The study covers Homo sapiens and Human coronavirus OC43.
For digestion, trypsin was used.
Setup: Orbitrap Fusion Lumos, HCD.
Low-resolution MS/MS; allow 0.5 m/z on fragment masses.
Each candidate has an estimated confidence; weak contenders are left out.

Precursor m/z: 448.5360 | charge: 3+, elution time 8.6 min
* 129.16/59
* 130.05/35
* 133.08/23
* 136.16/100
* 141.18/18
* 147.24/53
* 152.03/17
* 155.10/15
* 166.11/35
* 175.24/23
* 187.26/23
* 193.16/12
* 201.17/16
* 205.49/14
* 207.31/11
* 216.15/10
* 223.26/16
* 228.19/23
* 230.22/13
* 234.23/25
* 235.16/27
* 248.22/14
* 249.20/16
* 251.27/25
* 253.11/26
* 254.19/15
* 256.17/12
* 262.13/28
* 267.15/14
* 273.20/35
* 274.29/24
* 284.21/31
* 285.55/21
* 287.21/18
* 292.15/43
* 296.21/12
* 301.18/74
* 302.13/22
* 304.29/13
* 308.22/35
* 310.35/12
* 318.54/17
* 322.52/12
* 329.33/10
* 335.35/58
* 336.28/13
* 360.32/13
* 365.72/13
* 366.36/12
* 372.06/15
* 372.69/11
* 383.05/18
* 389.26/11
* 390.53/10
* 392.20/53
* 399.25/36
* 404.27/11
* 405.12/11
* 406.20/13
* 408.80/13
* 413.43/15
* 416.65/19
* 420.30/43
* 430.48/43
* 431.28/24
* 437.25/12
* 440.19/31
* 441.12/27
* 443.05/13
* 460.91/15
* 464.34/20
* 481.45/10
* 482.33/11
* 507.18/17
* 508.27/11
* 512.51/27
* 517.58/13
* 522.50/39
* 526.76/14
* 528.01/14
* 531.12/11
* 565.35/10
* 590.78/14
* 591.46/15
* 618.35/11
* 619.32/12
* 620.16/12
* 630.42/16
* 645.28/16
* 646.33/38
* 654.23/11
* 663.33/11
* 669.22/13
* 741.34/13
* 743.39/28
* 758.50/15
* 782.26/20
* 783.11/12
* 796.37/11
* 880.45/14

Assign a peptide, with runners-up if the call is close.
YHYHC[+57.0215]ALHDK
Conf.: very strong

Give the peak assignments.
147.24 y1
262.13 y2
399.25 y3
292.15 y5^2
743.39 y6
880.45 y7
522.50 y8^2
301.18 b2
129.16 y1-H2O
273.20 a2
136.16 immonium Y

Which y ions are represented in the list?
y1, y2, y3, y5, y6, y7 and y8.

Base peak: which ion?
It is immonium Y at m/z 136.16: the immonium ion of tyrosine.

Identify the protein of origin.
PHD finger protein 6 (PHF6, Q8IWS0, Homo sapiens), residues 103 to 112.

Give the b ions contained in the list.
b2.